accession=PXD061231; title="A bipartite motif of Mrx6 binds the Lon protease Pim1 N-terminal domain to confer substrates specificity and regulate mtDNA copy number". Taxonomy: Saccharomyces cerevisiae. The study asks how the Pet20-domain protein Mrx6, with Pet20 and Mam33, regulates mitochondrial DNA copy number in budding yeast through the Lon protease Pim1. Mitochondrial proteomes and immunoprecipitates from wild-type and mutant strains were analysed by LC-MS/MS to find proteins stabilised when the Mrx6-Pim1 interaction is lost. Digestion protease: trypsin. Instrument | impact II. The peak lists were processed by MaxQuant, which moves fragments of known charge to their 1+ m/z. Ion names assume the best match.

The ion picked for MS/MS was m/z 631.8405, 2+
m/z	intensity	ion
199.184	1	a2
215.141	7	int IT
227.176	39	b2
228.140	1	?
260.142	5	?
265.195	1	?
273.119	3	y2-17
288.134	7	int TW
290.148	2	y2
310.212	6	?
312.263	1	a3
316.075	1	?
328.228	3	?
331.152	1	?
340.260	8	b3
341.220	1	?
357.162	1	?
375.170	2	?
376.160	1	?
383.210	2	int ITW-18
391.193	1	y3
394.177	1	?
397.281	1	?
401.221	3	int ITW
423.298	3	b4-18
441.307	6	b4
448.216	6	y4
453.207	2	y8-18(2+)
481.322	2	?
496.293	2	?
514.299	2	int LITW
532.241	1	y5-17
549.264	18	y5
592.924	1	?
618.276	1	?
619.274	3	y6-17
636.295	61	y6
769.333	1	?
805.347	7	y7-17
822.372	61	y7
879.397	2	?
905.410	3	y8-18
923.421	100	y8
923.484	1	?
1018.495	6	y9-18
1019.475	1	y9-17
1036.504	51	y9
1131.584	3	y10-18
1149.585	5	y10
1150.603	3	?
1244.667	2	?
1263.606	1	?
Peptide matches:
1. ILITWSTGTDR [99%]
Molecular formula: C56H91N15O18
Calculated mass: 1261.6667 Da
Precursor mass error: -0.2 ppm
Backbone bonds with an ion: 9 of 10
From protein: Altered inheritance of mitochondria protein 23, mitochondrial (AIM23, P47015)
Protein positions: 89-99
Neutral mass: 1261.666 Da
Order not fixed by the main ion series: D10-R11